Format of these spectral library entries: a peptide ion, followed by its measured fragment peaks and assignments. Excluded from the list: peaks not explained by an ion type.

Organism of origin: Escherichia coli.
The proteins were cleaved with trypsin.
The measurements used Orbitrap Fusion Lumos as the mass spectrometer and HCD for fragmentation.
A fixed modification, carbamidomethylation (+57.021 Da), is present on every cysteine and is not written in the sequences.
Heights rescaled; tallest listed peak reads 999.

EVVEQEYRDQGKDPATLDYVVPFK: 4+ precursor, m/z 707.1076
[201.124,536] [a2]
[211.109,94] [b2-18]
[229.119,384] [b2]
[310.177,184] [b3-18]
[376.722,155] [y6^2]
[391.236,760] [y3]
[434.236,74] [y7^2]
[439.221,70] [b4-18]
[490.304,391] [y4]
[490.779,99] [y8^2]
[541.302,65] [y9^2]
[589.373,422] [y5]
[650.080,81] [y22^4]
[691.998,134] [b18^3]
[702.608,410] [prec-18^4]
[702.858,408] [prec-17^4]
[704.700,107] [y18^3]
[747.715,171] [y19^3]
[752.437,454] [y6]
[779.864,80] [b13-18^2]
[790.401,295] [y20^3]
[833.415,620] [y21^3]
[863.908,220] [b15-18^2]
[866.437,999] [y22^3]
[867.464,794] [y7]
[872.914,67] [b15^2]
[914.432,517] [b16-18^2]
[923.437,279] [b16^2]
[970.975,129] [b17-18^2]
[980.548,196] [y8]
[1028.488,437] [b18-18^2]
[1037.494,163] [b18^2]
[1081.597,126] [y9]
[1110.022,65] [b19-18^2]
[1110.520,98] [b19-17^2]
[1119.025,81] [b19^2]
[1249.686,127] [y11]
Probability: 0.99

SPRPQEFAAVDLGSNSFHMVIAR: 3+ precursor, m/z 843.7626
[175.119,201] [y1]
[246.157,161] [y2]
[359.241,204] [y3]
[363.708,175] [y6^2]
[457.231,354] [b8^2]
[458.309,230] [y4]
[480.760,133] [y8^2]
[492.750,541] [b9^2]
[589.350,275] [y5]
[599.798,321] [b11^2]
[609.808,357] [y11^2]
[666.350,304] [y12^2]
[695.347,131] [b6]
[726.411,355] [y6]
[776.384,128] [b15-18^2]
[837.761,403] [prec-18^3]
[838.089,999] [prec-17^3]
[873.479,242] [y7]
[913.455,263] [b8]
[960.511,300] [y8]
[970.969,352] [b18^2]
[984.492,625] [b9]
[1074.556,273] [y9]
[1083.563,245] [b10]
[1086.024,213] [b20^2]
[1161.588,314] [y10]
[1198.588,735] [b11]
[1218.608,786] [y11]
[1331.688,194] [y12]
[1368.693,215] [b13]
[1446.719,333] [y13]
Probability: 0.99